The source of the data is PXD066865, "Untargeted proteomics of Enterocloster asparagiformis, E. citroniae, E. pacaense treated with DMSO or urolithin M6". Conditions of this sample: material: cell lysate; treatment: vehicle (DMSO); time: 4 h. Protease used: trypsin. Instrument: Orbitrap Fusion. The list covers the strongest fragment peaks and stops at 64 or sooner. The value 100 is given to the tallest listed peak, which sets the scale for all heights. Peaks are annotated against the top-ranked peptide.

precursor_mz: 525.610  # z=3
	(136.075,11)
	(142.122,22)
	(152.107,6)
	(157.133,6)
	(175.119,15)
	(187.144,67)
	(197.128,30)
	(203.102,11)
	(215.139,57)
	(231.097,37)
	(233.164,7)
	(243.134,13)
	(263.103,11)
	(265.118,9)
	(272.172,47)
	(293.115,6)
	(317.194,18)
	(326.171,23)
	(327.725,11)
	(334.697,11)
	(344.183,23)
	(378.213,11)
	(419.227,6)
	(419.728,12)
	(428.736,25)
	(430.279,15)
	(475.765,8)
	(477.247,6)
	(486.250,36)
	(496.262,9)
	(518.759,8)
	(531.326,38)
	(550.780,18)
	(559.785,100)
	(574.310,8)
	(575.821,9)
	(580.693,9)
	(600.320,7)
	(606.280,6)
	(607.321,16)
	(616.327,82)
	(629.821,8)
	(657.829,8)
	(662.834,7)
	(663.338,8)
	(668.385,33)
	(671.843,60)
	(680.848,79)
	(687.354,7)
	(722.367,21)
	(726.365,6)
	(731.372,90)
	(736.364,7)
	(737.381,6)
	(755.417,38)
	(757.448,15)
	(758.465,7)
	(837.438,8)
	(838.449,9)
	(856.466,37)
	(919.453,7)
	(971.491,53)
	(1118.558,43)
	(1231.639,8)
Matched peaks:
175.119 y(1) +R
317.194 y(3) +AA
430.279 y(4) +I
531.326 y(5) +T
668.385 y(6) +H
334.697 y(6)^2
755.417 y(7) +S
378.213 y(7)^2
856.466 y(8) +T
428.736 y(8)^2
971.491 y(9) +D
486.250 y(9)^2
1118.558 y(10) +F
559.785 y(10)^2
1231.639 y(11) +L
616.327 y(11)^2
680.848 y(12)^2 +E
731.372 y(13)^2 +T
215.139 b(2) +IT
344.183 b(3) +E
629.821 b(11)^2
838.449 y(8)-18
419.728 y(8)-18^2
477.247 y(9)-18^2
550.780 y(10)-18^2
607.321 y(11)-18^2
671.843 y(12)-18^2
722.367 y(13)-18^2
197.128 b(2)-18
326.171 b(3)-18
187.144 a(2)
203.102 internal TE-28
231.097 internal TE
243.134 internal EL
263.103 internal FD
Best match: ITELFDTSHTIAAR [0.99]
PTMs: none | Chemical formula: C69H111N19O23 | Calculated mass: 1573.8100 Da | Protein match: Bacterial transferase hexapeptide repeat protein (CLOSTASPAR_02667, C0D085) | Protein's organism: [Clostridium] asparagiforme | Neutral mass: 1573.808 Da